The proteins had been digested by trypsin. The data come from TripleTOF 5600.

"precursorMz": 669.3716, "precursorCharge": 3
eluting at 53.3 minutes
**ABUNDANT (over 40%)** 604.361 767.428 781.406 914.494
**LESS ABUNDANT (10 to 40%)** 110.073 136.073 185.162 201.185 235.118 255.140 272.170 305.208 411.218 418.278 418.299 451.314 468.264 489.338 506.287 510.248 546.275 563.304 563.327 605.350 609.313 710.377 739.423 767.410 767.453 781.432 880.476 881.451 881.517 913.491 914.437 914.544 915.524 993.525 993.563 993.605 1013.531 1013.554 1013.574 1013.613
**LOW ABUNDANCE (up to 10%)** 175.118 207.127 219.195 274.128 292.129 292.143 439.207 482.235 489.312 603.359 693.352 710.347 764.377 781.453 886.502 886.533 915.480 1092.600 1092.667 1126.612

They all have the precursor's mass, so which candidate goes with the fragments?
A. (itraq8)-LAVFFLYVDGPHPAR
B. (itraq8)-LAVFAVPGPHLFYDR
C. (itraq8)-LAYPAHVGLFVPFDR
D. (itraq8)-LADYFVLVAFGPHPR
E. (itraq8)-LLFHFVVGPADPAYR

D; (itraq8)-LADYFVLVAFGPHPR. The b and y ion matches total 3 for A, 3 for B, 3 for C, 14 for D and 2 for E.

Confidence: 99%
Fragment annotation: 110.07 -> imm(H), 136.07 -> imm(Y), 175.12 -> y1, 235.12 -> internal PH, 255.14 -> y2-17, 272.17 -> y2, 292.14 -> internal GPH, 418.30 -> b1, 439.21 -> internal FGPH, 489.34 -> b2, 506.29 -> y4, 546.28 -> y5-17, 563.30 -> y5, 604.36 -> b3, 693.35 -> y6-17, 710.38 -> y6, 764.38 -> y7-17, 767.43 -> b4, 781.41 -> y7, 880.48 -> y8, 886.50 -> a5, 914.49 -> b5, 993.56 -> y9, 1013.55 -> b6